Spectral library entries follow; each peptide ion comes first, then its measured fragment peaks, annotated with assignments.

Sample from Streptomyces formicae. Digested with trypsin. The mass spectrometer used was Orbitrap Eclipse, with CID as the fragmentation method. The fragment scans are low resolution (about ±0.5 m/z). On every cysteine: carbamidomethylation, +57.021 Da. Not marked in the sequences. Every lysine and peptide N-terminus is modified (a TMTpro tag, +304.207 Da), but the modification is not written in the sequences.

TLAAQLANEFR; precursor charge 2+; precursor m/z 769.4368
305.21[71] <y2-NH3>
322.17[169] <y2>
406.30[170] <b1>
420.14[81]
451.17[88] <y3>
517.98[50]
519.32[108] <b2>
590.34[222] <b3>
604.58[61]
605.75[53]
608.88[134]
650.31[45]
661.37[95] <b4>
663.48[51]
692.54[65]
695.73[126]
703.66[46]
708.88[60]
733.55[71]
736.35[67]
743.18[70]
747.41[154]
748.32[95]
749.44[57]
751.34[180]
752.32[81]
753.31[65]
754.78[46]
760.35[470] <prec-H2O 2+>
760.91[393]
789.53[155] <b5>
857.32[52]
858.45[82]
876.63[56]
877.34[70] <y7>
902.55[123] <b6>
915.35[48]
948.51[289] <y8>
960.45[47]
973.61[138] <b7>
1019.52[165] <y9>
1098.46[53]
1117.57[127]
1118.56[102]
1132.56[404] <y10>
1133.61[46] <y10 M+1>
1199.44[60]
1216.62[392] <b9>
1233.70[91]
1249.62[82]
1308.65[152]
1363.71[161] <b10>
1364.83[58] <b10 M+1>
1376.66[263]
1377.70[694]
1378.74[246]
1379.62[300]
1380.68[1000]
1381.73[546]
1382.69[566]
1383.72[733]
1384.70[112]
1410.69[45]
1411.63[49]
Certainty: 99%

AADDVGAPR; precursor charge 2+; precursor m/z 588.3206
175.03[16]
228.07[23]
230.11[20]
255.07[48] <y2-NH3>
256.14[24]
272.07[21] <y2>
329.13[34]
376.27[73] <b1>
400.18[18]
431.12[16]
447.24[21] <b2>
468.22[19]
485.23[14]
499.28[1000] <y5>
500.24[60] <y5 M+1>
515.34[26]
515.76[16]
524.77[24]
530.75[16]
535.92[35]
542.27[29]
543.30[36]
544.32[19]
553.21[57]
553.57[28]
562.24[321] <b3>
566.28[17]
567.18[32]
570.33[168]
576.01[39]
576.39[19]
579.24[62]
579.68[66]
582.35[26]
606.43[21]
613.33[28]
614.30[267] <y6>
615.43[22] <y6 M+1>
676.23[16]
676.98[19]
677.40[884] <b4>
678.32[39] <b4 M+1>
714.37[46]
715.34[37]
776.35[22] <b5>
794.85[15]
800.38[71] <y8>
833.35[25] <b6>
847.42[27]
871.37[17]
904.50[165] <b7>
919.46[22]
920.49[96]
935.41[30]
946.43[48]
1003.41[17]
1015.52[38]
1016.50[29]
1017.52[45]
1018.54[116]
1019.51[229]
1020.55[313]
1021.49[136]
1047.49[22]
Certainty: 99%

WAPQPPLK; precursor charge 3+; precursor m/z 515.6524
226.11[11]
379.16[17]
379.72[1000] <y4 2+>
380.22[201]
394.16[36] <b4 2+>
442.13[14]
442.65[30] <b5 2+>
451.33[32] <y1>
452.28[12] <y1 M+1>
455.36[22]
492.21[13]
492.56[17]
506.75[26]
547.73[14]
562.28[42] <b2>
661.39[29] <y3>
758.54[44] <y4>
786.46[14]
787.42[420] <b4>
788.41[97] <b4 M+1>
946.51[10]
Certainty: 99%